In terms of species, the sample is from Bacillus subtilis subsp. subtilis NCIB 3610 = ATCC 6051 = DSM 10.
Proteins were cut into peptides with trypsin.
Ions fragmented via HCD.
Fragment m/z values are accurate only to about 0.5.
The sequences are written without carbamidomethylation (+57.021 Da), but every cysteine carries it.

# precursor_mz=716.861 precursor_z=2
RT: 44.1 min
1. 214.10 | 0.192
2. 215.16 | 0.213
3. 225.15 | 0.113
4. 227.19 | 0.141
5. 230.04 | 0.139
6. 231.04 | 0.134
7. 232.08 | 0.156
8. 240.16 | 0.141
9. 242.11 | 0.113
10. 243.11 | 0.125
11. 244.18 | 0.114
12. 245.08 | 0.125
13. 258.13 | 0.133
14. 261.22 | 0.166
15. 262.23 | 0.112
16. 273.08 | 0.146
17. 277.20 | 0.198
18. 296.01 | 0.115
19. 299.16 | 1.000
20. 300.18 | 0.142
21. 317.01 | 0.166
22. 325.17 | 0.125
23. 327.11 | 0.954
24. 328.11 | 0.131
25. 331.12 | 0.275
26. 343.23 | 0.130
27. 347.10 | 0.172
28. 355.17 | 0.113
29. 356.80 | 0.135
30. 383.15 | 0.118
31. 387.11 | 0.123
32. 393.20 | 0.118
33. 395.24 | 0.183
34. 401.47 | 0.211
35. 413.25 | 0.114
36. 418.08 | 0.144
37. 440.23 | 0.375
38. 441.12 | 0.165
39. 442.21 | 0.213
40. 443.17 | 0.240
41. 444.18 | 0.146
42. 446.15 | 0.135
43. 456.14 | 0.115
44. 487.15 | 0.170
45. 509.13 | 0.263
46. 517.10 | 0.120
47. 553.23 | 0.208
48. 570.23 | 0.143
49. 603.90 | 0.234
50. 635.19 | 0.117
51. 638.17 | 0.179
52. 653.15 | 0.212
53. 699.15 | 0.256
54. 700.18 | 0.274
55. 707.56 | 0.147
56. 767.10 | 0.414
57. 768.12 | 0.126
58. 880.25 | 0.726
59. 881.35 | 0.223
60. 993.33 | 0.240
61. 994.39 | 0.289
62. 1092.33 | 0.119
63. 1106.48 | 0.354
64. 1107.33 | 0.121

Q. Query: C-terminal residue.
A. That is arginine (R).

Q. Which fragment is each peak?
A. 299.16 a2 | 327.11 b2 | 395.24 y3 | 440.23 b3 | 509.13 y4 | 553.23 b4 | 635.19 y10^2 | 638.17 y5 | 767.10 y6 | 768.12 y6+i | 880.25 y7 | 881.35 y7+i | 993.33 y8 | 1106.48 y9 | 1107.33 y9+i

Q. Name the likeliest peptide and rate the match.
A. YYLLIEENGYR 0.99

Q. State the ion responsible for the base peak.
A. m/z 299.16, ion a2, the first 2 residues (YY), charge 1+, minus CO.